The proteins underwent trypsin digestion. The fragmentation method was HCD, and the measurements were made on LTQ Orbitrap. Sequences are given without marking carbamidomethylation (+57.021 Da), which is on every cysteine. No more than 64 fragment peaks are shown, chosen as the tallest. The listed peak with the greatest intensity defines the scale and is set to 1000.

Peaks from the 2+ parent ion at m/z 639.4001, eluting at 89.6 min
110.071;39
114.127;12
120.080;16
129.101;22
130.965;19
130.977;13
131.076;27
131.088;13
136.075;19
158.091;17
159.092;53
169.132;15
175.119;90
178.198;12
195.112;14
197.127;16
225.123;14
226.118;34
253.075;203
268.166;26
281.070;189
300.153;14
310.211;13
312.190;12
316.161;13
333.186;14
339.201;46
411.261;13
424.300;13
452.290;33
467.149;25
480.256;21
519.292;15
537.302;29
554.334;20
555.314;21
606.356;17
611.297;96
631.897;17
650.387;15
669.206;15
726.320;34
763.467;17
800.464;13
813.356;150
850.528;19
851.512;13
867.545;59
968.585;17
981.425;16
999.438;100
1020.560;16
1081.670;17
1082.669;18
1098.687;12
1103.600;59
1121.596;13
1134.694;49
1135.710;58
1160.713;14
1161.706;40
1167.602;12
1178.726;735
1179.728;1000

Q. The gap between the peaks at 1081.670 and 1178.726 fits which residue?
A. gap=97.056; residue=proline (P); residue mass=97.053

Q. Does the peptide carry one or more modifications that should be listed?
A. Yes. To be listed: dimethylation on the N-terminus.

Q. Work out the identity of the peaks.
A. 175.119 = y1; 867.545 = y7; 968.585 = y8; 1081.670 = y9; 1178.726 = y10; 197.127 = b2; 310.211 = b3; 411.261 = b4; 158.091 = y1-NH3; 850.528 = y7-NH3; 1160.713 = y10-H2O; 1161.706 = y10-NH3; 169.132 = a2; 312.190 = int. PLT; 339.201 = int. PQL; 452.290 = int. PQLL; 537.302 = int. PLTPQ; 650.387 = int. PLTPQL; 1082.669 = y9 M+1; 1179.728 = y10 M+1

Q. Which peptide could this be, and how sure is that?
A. {"(me2)-APLTPQLLLQR": "90%"}